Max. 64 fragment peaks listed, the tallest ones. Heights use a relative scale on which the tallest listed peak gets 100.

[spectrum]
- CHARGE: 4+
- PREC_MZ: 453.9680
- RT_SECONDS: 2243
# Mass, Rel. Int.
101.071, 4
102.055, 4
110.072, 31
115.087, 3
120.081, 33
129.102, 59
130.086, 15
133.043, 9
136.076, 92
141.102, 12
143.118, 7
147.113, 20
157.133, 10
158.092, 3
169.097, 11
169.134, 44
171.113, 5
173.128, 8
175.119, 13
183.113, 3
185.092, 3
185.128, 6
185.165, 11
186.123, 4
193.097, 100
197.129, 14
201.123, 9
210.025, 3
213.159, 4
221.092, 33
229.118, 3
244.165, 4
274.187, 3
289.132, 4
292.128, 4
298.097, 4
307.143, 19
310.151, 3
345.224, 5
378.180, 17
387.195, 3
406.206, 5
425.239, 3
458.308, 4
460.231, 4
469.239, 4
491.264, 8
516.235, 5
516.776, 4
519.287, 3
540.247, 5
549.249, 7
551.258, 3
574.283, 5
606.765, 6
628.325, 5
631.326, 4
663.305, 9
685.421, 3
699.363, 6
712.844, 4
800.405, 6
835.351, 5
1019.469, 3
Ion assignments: y1 +K (147.113) | y2 +C[+57.0215] (307.143) | y3 +A (378.180) | y4 +I (491.264) | y5 +H (628.325) | y6 +A (699.363) | y7 +T (800.405) | y8(2+) +H (469.239) | y9(2+) +C[+57.0215] (549.249) | y10(2+) +D (606.765) | y11(2+) +L (663.305) | y12(2+) +V (712.844) | b2 +GY (221.092) | b3 +A (292.128) | y1-H2O (129.102) | y1-NH3 (130.086) | y2-H2O (289.132) | y8-H2O(2+) (460.231) | y9-H2O(2+) (540.247) | a2 (193.097) | internal-AP-CO (141.102) | internal-IA-CO (157.133) | internal-AP (169.097) | internal-PV-CO (169.134) | internal-IA (185.128) | internal-VL-CO (185.165) | internal-PV (197.129) | internal-LD-CO (201.123) | internal-VL (213.159) | internal-LD (229.118) | internal-C[+57.0215]H (298.097) | internal-HTA (310.151) | internal-PVLD (425.239) | immonium H (110.072) | immonium C(cam) (133.043) | immonium Y (136.076)
Likeliest peptide: GYAPVLDC[+57.0215]HTAHIAC[+57.0215]K
Assignment confidence: high
Close rivals: none
Monoisotopic mass: 1811.8447 Da; Error: -1.0 ppm; Share of listed intensity explained: 80%; Taxon: Homo sapiens; Order taken from the database: G1-Y2

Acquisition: This sample is of Homo sapiens origin. Sample details: material: peripheral blood mononuclear cells; treatment: inflammatory stimulation plus dexamethasone; extract: cytoplasmic proteins. Fragmentation | HCD.